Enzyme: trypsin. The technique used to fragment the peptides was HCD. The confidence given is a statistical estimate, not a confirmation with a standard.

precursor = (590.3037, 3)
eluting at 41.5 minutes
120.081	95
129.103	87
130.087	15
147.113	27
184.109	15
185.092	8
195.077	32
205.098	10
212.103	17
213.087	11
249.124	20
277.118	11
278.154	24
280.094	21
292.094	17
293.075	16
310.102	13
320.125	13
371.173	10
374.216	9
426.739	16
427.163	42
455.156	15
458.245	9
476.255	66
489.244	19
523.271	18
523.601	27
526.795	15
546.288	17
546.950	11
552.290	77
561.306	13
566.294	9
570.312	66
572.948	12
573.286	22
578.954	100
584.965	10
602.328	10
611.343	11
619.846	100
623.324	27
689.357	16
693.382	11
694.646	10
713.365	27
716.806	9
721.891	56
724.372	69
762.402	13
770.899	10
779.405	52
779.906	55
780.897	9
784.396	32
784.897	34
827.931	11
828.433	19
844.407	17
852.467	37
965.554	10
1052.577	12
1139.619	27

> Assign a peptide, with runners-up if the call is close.
NPDGFVSSLKTFPTMK 0.99

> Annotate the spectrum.
120.081 (imm. F) | 129.103 (y1-H2O) | 130.087 (y1-NH3) | 147.113 (y1) | 184.109 (a2) | 185.092 (int(PD-CO)) | 195.077 (b2-NH3) | 205.098 (int(GF)) | 212.103 (b2) | 213.087 (int(PD)) | 249.124 (int(TF)) | 278.154 (y2) | 310.102 (b3-NH3) | 320.125 (int(DGF)) | 426.739 (y7²⁺) | 458.245 (y4-H2O) | 476.255 (y4) | 523.271 (b10²⁺) | 526.795 (y9²⁺) | 552.290 (y15³⁺) | 561.306 (y10-H2O²⁺) | 570.312 (y10²⁺) | 619.846 (y11²⁺) | 623.324 (y5) | 693.382 (y12²⁺) | 721.891 (y13²⁺) | 724.372 (y6) | 779.405 (y14²⁺) | 779.906 (y14²⁺ 13C) | 827.931 (y15²⁺) | 828.433 (y15²⁺ 13C) | 852.467 (y7) | 965.554 (y8) | 1052.577 (y9) | 1139.619 (y10)